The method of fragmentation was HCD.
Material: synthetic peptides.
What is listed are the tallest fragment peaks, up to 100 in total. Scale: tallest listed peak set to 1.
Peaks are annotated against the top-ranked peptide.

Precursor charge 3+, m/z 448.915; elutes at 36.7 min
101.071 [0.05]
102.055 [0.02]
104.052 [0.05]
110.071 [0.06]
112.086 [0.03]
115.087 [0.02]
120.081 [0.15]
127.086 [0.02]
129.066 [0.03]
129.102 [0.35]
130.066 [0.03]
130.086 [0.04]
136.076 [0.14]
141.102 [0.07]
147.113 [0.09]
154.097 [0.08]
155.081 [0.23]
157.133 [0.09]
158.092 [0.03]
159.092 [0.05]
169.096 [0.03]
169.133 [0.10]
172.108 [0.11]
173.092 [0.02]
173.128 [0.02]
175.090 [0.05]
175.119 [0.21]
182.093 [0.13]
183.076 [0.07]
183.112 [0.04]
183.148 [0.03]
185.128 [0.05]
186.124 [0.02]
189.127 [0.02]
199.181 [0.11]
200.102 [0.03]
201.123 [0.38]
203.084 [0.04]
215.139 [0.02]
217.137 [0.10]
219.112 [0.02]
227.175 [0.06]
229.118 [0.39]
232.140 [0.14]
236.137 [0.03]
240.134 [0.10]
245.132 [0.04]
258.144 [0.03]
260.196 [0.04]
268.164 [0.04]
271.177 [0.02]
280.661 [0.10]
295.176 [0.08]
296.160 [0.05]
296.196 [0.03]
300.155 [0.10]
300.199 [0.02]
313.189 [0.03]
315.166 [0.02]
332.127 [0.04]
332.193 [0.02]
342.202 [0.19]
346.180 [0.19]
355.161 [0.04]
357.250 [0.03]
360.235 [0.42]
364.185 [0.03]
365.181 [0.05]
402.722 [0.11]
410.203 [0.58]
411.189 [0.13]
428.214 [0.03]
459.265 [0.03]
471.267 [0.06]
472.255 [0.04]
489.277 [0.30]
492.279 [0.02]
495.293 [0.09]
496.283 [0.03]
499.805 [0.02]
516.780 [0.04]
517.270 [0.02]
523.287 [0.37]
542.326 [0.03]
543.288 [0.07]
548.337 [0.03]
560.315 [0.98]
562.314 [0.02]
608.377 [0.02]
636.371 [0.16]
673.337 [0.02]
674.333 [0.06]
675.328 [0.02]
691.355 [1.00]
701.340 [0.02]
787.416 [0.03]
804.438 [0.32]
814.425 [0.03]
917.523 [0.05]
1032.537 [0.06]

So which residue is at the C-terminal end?
R, arginine.

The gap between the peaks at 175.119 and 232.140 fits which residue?
Gap of 57.021 observed, consistent with residue mass 57.021 for glycine (G).

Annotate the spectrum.
175.119 y1 +R | 232.140 y2 +G | 360.235 y3 +K | 489.277 y4 +E | 560.315 y5 +A | 280.661 y5(2+) | 691.355 y6 +M | 346.180 y6(2+) | 804.438 y7 +L | 402.722 y7(2+) | 917.523 y8 +L | 459.265 y8(2+) | 516.780 y9(2+) +D | 200.102 b2 +QA | 313.189 b3 +L | 428.214 b4 +D | 158.092 y1-NH3 | 471.267 y4-H2O | 472.255 y4-NH3 | 236.137 y4-H2O(2+) | 543.288 y5-NH3 | 674.333 y6-NH3 | 787.416 y7-NH3 | 182.093 b2-H2O | 183.076 b2-NH3 | 295.176 b3-H2O | 296.160 b3-NH3 | 410.203 b4-H2O | 411.189 b4-NH3 | 523.287 b5-H2O | 636.371 b6-H2O | 101.071 a1 | 172.108 a2 | 157.133 int. AL-CO | 175.090 int. MA-CO | 185.128 int. AL | 186.124 int. KG | 199.181 int. LL-CO | 201.123 int. LD-CO | 203.084 int. MA | 217.137 int. LM-CO | 227.175 int. LL | 229.118 int. LD | 240.134 int. EK-H2O | 245.132 int. LM | 258.144 int. EK | 300.155 int. ALD | 315.166 int. EKG | 332.127 int. MAE | 342.202 int. LDL | 102.055 imm. E | 104.052 imm. M | 112.086 imm. R-NH3

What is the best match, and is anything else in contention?
- QALDLLMAEKGR (0.99)